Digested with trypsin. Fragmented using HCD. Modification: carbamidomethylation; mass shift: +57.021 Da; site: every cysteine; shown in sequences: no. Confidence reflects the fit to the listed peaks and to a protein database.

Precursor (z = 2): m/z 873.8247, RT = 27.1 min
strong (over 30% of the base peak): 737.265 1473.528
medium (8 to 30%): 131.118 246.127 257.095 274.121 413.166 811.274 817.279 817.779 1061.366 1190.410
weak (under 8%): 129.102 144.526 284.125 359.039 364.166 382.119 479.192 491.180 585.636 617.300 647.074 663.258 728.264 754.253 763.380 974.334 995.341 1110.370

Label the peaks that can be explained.
y3 +CGK 364.166
y4 +D 479.192
y6 +CD 754.253
y7 +G 811.274
y8 +Y 974.334
y9 +S 1061.366
y10 +E 1190.410
y13 +PGE 1473.528
y13 2+ 737.265
y14 2+ +C 817.279
b2 +IC 274.121
y1-H2O 129.102
y13-H2O 2+ 728.264
a2 246.127
internal-PGE 284.125
internal-PGEE 413.166
internal-PGEESY 663.258
y14 2+ isotope 817.779

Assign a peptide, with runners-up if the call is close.
ICPGEESYGCDDCGK, almost certain